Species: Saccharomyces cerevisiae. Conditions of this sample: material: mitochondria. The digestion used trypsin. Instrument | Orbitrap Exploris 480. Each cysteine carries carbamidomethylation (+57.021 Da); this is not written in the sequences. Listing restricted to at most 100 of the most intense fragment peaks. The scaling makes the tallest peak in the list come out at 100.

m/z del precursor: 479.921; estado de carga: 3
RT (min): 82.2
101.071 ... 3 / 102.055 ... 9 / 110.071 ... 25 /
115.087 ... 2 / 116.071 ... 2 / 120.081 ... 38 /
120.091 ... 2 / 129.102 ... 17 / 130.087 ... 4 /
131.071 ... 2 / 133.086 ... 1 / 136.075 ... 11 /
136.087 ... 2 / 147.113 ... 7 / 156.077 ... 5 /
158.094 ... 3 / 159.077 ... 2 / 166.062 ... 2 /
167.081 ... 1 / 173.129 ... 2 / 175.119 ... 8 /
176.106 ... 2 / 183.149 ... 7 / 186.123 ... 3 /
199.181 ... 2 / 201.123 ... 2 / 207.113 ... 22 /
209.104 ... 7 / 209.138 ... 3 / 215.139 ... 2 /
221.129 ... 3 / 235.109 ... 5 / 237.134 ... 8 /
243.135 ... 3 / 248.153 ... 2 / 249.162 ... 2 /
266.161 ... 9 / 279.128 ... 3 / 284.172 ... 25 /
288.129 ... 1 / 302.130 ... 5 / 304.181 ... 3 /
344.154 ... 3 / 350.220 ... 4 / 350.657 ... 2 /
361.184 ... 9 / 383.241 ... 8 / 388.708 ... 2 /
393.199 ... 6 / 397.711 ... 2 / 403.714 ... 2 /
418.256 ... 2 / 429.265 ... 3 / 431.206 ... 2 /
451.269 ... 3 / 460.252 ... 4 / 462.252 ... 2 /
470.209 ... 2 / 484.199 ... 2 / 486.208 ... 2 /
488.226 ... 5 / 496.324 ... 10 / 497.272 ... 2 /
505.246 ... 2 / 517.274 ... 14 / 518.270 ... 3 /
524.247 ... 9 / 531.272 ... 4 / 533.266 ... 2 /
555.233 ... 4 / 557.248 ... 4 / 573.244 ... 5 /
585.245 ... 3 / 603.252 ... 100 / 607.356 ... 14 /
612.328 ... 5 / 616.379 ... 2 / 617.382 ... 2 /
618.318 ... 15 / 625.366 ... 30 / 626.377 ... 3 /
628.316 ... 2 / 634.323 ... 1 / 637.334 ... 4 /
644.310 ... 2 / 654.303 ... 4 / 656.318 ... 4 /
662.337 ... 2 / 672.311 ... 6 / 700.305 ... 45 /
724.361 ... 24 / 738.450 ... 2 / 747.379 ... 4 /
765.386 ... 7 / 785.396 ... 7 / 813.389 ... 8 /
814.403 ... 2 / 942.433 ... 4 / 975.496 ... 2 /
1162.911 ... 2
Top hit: (pyro)-QYRGDPIEIVHK
Estimated confidence: 0.99
Mods: cyclisation to pyroglutamate on the N-terminus; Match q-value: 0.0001; Protein match: DnaJ homolog 1, mitochondrial (MDJ1, P35191); Neutral mass: 1436.741 Da
Identified fragments: 603.252 b5 | 700.305 b6 | 625.366 y5 | 284.172 y2 | 110.071 imm H | 129.102 y1-H2O | 607.356 y5-H2O | 136.075 imm Y | 496.324 y4 | 266.161 y2-H2O | 102.055 imm E | 383.241 y3 | 813.389 b7 | 237.134 internal VH | 147.113 y1 | 785.396 a7 | 672.311 a6 | 302.130 b5²⁺ | 488.226 b4 | 130.087 y1-NH3 | 350.220 internal IVH | 942.433 b8 | 585.245 b5-H2O | 304.181 y5-H2O²⁺ | 243.135 internal IE | 101.071 imm Q | 209.138 internal VH-CO | 215.139 internal IE-CO | 738.450 y6 | 431.206 b3 | 350.657 b6²⁺ | 418.256 y7²⁺